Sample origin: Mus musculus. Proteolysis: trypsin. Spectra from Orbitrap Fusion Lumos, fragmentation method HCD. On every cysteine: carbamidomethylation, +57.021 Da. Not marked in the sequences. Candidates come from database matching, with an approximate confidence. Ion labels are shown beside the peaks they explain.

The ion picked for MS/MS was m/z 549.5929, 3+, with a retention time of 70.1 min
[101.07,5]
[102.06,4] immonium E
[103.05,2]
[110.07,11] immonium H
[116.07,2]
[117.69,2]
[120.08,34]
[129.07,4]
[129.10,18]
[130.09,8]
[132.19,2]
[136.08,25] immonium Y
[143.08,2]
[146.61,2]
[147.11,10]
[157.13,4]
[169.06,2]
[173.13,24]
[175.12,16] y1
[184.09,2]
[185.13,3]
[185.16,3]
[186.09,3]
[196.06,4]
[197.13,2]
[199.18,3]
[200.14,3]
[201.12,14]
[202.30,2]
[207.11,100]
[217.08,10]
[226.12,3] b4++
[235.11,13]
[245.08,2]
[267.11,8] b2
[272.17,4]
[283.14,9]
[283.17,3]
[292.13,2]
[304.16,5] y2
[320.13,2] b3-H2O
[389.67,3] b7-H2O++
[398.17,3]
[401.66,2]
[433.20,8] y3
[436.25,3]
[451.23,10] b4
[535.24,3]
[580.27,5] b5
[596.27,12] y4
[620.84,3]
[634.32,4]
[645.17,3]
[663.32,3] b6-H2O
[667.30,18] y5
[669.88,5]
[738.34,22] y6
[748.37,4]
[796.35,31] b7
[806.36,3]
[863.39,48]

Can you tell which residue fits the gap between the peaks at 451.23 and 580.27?
The residue mass of glutamate (E) is 129.04, which matches the gap of 129.04.

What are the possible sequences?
{"HEAIETDIAAYEER": "confident, 99%"}

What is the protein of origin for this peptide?
Spectrin beta chain, non-erythrocytic 1 (Sptbn1, Q62261), residues 464 to 477.

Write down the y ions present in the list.
y1, y2, y3, y4, y5 and y6.